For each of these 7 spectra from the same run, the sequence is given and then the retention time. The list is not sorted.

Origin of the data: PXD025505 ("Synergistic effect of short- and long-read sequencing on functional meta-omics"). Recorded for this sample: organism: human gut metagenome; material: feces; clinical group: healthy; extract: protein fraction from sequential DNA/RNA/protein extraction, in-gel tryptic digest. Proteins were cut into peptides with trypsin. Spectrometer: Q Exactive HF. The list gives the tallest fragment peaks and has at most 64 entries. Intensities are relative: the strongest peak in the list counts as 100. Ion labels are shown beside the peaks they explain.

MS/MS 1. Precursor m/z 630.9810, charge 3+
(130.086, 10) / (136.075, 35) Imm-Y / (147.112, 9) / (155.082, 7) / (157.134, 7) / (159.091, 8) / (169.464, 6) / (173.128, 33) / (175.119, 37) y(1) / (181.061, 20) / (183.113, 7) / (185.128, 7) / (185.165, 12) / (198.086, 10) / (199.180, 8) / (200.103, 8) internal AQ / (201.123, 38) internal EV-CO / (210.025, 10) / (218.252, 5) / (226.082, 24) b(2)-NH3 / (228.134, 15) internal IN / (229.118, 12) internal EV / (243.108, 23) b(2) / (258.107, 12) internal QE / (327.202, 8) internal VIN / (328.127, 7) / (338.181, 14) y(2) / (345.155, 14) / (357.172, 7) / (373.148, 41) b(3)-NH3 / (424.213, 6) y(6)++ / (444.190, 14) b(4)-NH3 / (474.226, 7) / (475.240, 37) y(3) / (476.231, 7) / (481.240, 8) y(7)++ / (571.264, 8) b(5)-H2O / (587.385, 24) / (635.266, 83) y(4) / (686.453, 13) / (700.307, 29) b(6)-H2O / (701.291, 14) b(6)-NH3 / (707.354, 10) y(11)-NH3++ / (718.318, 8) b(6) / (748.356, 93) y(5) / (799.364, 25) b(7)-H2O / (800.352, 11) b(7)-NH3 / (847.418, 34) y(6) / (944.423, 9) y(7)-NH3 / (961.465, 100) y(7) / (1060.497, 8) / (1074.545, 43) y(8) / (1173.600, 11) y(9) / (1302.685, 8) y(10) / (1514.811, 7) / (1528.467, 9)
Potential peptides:
#1 QNFAQEVINVIC[Carbamidomethyl]HYR, 0.99
Recorded at 96.0 min

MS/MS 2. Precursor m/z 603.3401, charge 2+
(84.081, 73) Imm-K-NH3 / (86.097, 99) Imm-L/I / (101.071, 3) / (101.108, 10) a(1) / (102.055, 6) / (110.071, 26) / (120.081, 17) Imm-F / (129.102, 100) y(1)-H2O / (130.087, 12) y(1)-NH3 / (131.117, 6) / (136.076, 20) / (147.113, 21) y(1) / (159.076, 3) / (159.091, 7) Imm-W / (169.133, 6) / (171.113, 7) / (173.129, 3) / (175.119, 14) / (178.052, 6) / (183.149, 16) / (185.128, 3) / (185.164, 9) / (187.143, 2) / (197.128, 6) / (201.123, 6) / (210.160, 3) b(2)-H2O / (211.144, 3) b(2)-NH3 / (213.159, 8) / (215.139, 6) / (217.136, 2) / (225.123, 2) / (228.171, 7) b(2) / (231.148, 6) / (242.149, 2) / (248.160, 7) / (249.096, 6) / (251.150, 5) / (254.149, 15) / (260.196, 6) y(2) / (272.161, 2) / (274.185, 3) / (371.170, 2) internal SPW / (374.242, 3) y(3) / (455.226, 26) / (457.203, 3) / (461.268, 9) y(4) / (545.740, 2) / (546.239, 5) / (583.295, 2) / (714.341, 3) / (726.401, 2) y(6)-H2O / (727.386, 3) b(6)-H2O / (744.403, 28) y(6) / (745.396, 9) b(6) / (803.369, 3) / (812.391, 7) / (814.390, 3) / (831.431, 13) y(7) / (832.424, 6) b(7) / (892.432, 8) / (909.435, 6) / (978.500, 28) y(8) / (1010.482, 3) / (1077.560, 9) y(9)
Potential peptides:
#1 KVFSPWSNLK, 0.99
Recorded at 48.2 min

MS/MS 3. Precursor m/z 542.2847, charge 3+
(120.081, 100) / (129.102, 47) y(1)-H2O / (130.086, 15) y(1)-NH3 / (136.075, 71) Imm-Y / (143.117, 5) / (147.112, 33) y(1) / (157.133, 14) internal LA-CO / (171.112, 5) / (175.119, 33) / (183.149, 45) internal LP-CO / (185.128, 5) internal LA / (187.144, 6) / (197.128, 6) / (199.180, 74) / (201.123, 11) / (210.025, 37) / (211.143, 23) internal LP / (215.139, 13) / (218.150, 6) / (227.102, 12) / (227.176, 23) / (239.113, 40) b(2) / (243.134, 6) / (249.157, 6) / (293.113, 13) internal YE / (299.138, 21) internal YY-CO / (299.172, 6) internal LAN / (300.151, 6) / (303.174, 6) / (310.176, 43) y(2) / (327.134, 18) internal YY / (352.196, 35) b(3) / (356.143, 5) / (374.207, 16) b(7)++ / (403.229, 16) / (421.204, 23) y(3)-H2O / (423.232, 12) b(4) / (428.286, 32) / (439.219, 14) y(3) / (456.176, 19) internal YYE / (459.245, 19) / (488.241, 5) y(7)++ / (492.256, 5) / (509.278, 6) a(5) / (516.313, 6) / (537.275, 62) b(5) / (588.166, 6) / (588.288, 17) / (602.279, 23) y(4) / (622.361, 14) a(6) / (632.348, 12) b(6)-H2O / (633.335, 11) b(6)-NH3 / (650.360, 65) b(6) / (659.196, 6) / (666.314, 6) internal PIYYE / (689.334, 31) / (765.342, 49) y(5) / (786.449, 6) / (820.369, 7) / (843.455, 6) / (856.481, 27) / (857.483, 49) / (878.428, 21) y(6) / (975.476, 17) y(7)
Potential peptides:
#1 THLANLPIYYEYK, 0.99
Recorded at 58.7 min

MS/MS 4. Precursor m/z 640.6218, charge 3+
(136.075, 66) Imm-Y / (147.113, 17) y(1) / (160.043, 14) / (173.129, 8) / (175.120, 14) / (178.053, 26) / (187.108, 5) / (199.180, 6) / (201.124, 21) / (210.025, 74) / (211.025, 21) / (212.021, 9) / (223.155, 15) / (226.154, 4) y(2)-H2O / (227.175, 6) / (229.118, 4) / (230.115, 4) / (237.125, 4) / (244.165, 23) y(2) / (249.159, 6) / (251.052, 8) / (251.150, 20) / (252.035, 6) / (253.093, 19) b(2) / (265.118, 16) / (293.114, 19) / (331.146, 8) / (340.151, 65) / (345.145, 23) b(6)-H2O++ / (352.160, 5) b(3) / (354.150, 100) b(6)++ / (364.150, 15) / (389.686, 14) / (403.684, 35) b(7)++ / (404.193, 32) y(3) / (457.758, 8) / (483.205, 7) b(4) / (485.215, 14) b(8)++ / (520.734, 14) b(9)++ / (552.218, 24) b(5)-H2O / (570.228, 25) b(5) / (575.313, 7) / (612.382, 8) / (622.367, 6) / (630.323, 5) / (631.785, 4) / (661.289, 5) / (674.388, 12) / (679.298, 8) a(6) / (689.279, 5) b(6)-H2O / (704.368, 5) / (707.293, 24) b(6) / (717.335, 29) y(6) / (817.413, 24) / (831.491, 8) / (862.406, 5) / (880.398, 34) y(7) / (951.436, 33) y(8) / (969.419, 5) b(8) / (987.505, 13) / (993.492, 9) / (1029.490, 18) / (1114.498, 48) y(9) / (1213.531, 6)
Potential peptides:
#1 HDVMSHVYAYGQQC[Carbamidomethyl]PK, 0.99
Recorded at 34.1 min

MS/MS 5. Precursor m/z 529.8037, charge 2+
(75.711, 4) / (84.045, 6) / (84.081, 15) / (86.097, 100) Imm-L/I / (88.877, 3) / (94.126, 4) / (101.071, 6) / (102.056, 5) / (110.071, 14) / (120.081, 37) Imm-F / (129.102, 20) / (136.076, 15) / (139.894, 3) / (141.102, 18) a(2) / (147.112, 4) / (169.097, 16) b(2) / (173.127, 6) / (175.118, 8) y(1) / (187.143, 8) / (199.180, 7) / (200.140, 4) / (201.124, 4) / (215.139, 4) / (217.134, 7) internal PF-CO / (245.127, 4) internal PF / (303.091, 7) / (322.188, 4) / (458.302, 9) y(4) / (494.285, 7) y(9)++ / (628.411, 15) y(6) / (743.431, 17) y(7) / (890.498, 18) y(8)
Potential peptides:
#1 APFDGIIGLR, 0.99
Recorded at 74.2 min

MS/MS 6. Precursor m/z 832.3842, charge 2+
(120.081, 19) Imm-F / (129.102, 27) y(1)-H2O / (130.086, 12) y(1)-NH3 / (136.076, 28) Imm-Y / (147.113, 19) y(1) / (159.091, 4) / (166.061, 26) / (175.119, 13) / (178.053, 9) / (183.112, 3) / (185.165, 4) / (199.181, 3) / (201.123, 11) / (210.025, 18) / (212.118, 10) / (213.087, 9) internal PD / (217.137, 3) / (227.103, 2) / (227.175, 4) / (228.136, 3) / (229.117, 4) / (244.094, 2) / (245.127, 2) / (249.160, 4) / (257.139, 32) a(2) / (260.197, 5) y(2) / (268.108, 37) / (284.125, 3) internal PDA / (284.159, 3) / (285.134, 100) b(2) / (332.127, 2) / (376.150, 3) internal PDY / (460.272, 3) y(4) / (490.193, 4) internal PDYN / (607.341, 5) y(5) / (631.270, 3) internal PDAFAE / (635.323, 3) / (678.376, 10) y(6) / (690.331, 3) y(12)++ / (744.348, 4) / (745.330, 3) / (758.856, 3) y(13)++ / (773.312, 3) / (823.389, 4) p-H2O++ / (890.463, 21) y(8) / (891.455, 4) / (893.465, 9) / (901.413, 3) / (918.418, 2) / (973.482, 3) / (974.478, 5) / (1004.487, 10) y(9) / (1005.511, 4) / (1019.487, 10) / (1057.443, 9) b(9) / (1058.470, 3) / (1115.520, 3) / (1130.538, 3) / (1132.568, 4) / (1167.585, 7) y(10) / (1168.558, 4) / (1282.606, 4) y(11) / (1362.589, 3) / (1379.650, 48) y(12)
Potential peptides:
#1 FHPDYNPDAFAEIK, 0.90
Recorded at 58.6 min

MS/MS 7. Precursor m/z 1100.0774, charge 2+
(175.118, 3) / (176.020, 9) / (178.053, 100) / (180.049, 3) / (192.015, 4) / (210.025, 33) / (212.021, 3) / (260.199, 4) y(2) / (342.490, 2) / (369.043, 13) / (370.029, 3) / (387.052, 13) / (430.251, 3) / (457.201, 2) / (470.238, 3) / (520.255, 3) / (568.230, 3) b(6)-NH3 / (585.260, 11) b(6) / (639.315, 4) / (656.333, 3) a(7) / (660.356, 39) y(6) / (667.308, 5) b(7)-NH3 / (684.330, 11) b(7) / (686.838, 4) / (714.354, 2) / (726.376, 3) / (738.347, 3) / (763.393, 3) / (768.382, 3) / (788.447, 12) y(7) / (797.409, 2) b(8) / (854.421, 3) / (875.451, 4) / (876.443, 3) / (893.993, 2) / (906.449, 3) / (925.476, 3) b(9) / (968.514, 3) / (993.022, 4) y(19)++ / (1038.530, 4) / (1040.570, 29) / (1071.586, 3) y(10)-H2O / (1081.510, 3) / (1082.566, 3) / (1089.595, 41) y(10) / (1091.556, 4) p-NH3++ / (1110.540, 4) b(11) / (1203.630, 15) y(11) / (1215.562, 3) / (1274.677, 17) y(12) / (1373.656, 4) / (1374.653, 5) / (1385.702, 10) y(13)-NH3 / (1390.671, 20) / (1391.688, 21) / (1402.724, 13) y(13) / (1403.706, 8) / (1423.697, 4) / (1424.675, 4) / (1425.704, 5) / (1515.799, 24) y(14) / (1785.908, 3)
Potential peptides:
#1 VDAQGNVIQANPGFKPSSEIK, 0.99
Recorded at 48.1 min